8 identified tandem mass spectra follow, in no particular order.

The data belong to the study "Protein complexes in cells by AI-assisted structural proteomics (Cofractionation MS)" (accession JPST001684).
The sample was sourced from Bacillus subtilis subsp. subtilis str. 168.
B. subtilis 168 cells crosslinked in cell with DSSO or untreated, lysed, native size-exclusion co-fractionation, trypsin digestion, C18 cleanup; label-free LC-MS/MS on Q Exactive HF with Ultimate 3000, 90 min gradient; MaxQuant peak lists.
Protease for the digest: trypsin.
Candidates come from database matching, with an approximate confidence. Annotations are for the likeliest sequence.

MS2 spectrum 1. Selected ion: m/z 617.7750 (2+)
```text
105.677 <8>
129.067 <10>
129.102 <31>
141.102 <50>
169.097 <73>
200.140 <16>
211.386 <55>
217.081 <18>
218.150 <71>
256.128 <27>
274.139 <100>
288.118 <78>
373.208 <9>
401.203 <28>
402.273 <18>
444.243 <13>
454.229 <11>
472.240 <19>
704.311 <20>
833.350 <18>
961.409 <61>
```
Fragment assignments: y3 +PAS = 274.14; b6 = 704.31; b7 +E = 833.35; b8 +Q = 961.41; y3-H2O = 256.13
What it could be:
- KEETSEEQPAS [probable]
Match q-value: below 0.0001

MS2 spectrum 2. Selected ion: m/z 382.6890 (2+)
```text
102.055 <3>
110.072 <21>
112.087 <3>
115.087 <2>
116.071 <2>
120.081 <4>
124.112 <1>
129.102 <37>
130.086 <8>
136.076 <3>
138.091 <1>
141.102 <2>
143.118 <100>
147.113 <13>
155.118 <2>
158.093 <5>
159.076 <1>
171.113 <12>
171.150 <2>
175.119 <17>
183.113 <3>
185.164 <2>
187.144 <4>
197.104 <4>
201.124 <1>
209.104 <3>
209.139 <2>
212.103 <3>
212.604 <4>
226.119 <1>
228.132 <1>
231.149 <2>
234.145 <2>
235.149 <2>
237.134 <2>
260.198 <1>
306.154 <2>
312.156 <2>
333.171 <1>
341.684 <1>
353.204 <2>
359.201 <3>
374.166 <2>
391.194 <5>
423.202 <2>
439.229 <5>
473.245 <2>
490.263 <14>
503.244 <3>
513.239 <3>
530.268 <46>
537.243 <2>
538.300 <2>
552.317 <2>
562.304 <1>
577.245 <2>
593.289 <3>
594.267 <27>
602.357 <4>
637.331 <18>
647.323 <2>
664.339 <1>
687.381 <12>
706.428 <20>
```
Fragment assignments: y1 +R = 175.12; y3 +TM[Oxidation] = 423.20; y4 +N = 537.24; y5 +G = 594.27; b2 +GI = 171.11; b3 +G = 228.13; y1-NH3 = 158.09; y3-CH4SO = 359.20; y4-CH4SO = 473.25; y5-CH4SO = 530.27; y5-NH3 = 577.25; a2 = 143.12; immonium R-NH3 = 112.09
What it could be:
- GIGNTM[Oxidation]R [probable]
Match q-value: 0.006

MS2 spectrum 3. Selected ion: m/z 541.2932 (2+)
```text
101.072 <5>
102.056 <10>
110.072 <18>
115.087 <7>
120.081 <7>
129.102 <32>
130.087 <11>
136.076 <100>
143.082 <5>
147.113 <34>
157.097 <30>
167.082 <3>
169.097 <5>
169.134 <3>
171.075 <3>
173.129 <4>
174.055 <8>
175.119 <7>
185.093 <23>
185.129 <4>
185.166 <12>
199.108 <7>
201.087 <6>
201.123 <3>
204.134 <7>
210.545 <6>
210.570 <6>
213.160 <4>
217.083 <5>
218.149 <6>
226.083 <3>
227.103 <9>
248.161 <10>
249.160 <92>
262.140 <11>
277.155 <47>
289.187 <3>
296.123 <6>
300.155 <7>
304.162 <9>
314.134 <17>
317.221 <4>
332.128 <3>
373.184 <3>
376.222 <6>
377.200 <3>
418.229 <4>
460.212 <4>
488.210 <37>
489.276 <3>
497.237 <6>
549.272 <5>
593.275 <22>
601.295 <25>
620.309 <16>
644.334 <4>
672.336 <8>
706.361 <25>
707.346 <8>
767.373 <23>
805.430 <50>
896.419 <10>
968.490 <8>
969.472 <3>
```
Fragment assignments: y1 +K = 147.11; y2 +T = 248.16; y3 +E = 377.20; y5 +SE = 593.28; y6 +I = 706.36; y7 +V = 805.43; y8 +Y = 968.49; b2 +LY = 277.16; b3 +V = 376.22; y1-H2O = 129.10; y1-NH3 = 130.09; a2 = 249.16; internal-IS-CO = 173.13; internal-VI-CO = 185.17; internal-IS = 201.12; internal-VI = 213.16; internal-SE = 217.08; immonium E = 102.06; immonium Y = 136.08
What it could be:
- LYVISEETK [confident]
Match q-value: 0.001

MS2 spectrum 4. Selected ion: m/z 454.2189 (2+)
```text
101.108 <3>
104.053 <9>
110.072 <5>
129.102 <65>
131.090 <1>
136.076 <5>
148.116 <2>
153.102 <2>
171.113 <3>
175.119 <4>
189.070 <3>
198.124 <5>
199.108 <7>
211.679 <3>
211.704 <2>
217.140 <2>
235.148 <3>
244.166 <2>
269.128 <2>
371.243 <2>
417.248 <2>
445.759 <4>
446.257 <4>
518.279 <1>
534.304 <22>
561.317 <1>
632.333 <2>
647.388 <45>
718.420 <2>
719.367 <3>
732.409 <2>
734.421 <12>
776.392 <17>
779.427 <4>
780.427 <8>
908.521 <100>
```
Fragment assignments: y1 +R = 175.12; y3 +LE = 417.25; y5 +SQ = 632.33; y6 +S = 719.37; y7 +G = 776.39; b2 +MG = 189.07; immonium M = 104.05
What it could be:
- MGSSQLER [probable]
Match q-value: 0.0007

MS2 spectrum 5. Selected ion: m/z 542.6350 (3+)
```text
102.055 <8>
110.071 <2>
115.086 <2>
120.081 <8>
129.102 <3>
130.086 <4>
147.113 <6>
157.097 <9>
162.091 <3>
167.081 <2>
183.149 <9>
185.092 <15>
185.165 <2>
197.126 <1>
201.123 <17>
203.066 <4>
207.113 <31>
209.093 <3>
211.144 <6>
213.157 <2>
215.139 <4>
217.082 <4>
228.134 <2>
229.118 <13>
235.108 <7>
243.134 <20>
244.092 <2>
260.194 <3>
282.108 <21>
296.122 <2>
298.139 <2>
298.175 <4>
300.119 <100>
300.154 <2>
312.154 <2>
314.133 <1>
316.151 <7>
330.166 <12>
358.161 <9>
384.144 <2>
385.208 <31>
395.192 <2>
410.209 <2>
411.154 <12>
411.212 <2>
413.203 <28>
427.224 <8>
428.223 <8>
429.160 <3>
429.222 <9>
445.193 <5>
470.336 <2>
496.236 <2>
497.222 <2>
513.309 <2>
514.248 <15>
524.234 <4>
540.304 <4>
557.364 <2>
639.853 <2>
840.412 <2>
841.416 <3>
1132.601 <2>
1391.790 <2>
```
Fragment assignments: y1 +K = 147.11; y2 +I = 260.19; y4 +PL = 470.34; y5 +S = 557.36; y12++ = 639.85; y13 +I = 1391.79; b2 +SF = 235.11; y1-H2O = 129.10; y1-NH3 = 130.09; a2 = 207.11; immonium H = 110.07; immonium F = 120.08
What it could be:
- SFIGDALDHLSPLIK [probable]
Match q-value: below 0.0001

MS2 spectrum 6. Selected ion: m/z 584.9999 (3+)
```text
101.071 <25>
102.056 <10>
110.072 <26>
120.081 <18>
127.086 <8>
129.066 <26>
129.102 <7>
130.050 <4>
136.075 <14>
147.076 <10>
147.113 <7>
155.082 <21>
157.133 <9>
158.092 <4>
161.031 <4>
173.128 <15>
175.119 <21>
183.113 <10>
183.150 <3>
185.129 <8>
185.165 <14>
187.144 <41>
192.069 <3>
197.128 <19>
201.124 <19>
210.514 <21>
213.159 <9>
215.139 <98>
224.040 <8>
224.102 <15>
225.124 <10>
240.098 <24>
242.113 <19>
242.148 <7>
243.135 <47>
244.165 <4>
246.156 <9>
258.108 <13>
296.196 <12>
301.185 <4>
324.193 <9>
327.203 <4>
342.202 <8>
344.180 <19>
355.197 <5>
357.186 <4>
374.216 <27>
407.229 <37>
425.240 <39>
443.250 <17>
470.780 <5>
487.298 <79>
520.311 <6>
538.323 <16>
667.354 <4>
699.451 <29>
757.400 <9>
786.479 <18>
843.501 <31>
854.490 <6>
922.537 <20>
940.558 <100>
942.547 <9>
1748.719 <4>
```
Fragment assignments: y1 +R = 175.12; y2 +A = 246.16; y3 +Q = 374.22; y4 +L = 487.30; y6 +IV = 699.45; y7 +S = 786.48; y8 +G = 843.50; y9 +P = 940.56; y9++ = 470.78; b2 +EI = 243.14; b3 +V = 342.20; b4 +T = 443.25; y1-NH3 = 158.09; y3-NH3 = 357.19; y9-H2O = 922.54; b2-H2O = 225.12; b3-H2O = 324.19; b4-H2O = 425.24; b5-H2O = 538.32; a1 = 102.06; a2 = 215.14; internal-PG-CO = 127.09; internal-PG = 155.08; internal-VT-CO = 173.13; internal-VT-H2O = 183.11; internal-IV-CO = 185.17; internal-VT = 201.12; internal-IV = 213.16; internal-PGS-H2O = 224.10; internal-EQ-H2O = 240.10; internal-PGS = 242.11; internal-LQ = 242.15; internal-EQ = 258.11; internal-TIE = 344.18; internal-PGSI = 355.20; immonium Q = 101.07
What it could be:
- EIVTIEQPGSIVLQAR [confident]
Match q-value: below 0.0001

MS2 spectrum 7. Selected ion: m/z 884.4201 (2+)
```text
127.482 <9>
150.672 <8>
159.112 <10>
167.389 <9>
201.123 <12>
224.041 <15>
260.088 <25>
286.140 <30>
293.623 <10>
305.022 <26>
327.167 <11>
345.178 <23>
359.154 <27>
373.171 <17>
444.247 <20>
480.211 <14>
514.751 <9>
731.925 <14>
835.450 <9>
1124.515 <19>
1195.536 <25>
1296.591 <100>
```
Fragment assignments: y4 = 480.21; y10 = 1124.52; y11 +A = 1195.54; y12 +T = 1296.59; b4 = 359.15; a2 = 159.11; internal-SDG = 260.09; internal-DGI = 286.14; internal-SDGI = 373.17
What it could be:
- VSDGITASSDILEDMSK [probable]
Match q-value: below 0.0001

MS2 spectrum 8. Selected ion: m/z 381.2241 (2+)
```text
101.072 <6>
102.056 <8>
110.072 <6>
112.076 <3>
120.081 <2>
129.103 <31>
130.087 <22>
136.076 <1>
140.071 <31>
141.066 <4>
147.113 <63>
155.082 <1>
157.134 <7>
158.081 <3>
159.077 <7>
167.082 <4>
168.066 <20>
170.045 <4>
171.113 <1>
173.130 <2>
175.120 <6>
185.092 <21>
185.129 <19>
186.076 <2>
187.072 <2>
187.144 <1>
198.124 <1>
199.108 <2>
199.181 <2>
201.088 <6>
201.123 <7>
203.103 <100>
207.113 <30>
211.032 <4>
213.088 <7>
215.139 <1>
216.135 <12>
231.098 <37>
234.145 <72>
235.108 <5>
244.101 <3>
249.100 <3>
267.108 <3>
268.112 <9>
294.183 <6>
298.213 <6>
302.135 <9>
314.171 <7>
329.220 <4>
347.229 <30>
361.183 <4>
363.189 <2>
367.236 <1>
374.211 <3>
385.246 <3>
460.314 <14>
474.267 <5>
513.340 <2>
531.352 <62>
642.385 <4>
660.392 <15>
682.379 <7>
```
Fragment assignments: y1 +K = 147.11; y2 +S = 234.15; y3 +I = 347.23; y4 +L = 460.31; y5 +A = 531.35; y6 +E = 660.39; b2 +TE = 231.10; b3 +A = 302.14; y1-H2O = 129.10; y1-NH3 = 130.09; y2-H2O = 216.14; y3-H2O = 329.22; y5-H2O = 513.34; y6-H2O = 642.39; b2-H2O = 213.09; a2 = 203.10; internal-AL-CO = 157.13; internal-IS-CO = 173.13; internal-AL = 185.13; internal-EA = 201.09; internal-IS = 201.12; internal-ALI = 298.21; internal-EAL = 314.17; internal-ALIS = 385.25; immonium E = 102.06
What it could be:
- TEALISK [confident]
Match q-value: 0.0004